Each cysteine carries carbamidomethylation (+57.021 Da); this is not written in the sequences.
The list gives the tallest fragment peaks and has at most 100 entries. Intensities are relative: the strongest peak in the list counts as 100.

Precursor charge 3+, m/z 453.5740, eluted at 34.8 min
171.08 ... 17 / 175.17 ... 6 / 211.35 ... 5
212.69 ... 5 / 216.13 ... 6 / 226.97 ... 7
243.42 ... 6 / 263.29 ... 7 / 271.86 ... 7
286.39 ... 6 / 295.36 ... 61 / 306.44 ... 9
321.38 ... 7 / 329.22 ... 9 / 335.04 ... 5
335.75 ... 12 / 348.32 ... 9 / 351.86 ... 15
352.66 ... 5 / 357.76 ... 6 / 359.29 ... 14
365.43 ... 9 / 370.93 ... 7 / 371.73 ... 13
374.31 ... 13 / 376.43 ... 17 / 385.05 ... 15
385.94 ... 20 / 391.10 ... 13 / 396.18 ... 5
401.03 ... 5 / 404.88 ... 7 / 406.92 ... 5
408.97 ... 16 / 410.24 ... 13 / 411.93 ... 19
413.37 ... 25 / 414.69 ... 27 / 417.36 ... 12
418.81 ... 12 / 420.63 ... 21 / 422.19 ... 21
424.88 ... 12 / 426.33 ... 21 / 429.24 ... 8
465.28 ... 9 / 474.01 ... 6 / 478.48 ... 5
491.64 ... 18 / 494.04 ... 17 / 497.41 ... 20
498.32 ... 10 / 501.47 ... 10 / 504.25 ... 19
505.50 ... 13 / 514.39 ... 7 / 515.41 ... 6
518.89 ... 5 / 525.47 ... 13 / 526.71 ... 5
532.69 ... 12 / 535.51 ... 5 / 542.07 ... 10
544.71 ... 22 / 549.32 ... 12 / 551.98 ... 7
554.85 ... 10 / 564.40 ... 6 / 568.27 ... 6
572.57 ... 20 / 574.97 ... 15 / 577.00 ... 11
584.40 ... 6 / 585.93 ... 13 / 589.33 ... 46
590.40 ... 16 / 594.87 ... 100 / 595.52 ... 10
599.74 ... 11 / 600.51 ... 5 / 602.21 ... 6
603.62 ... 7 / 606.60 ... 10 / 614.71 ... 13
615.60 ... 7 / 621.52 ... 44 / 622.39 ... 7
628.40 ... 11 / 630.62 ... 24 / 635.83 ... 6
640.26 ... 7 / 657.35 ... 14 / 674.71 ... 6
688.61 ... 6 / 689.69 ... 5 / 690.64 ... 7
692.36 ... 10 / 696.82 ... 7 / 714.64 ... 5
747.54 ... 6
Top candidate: VATTEREAAASPR
Match confidence: 0.99
PTMs: none; Elemental formula: C55H95N19O21; Monoisotopic mass: 1357.6950 Da; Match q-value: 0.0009; Source protein: MICOS complex subunit MIC25 (CHCHD6, Q32L35); Measured neutral mass: 1357.700 Da
Fragment annotation: 171.08 [b2], 175.17 [y1], 359.29 [y3], 465.28 [b9++], 494.04 [y9++], 594.87 [y11++], 621.52 [y12-H2O++], 630.62 [y12++]

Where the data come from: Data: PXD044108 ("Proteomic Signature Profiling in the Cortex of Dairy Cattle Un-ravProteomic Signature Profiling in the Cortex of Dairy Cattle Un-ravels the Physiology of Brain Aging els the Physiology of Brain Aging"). Sample species: Bos taurus. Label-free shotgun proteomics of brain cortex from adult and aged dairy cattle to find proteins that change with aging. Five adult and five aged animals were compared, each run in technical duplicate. Experimental condition: material: brain cortex; health: healthy; treatment: aged (16-24 years). Proteins were cut into peptides with trypsin. How were the spectra acquired? On LTQ Orbitrap, using CID. Fragment tolerance: 0.5 m/z.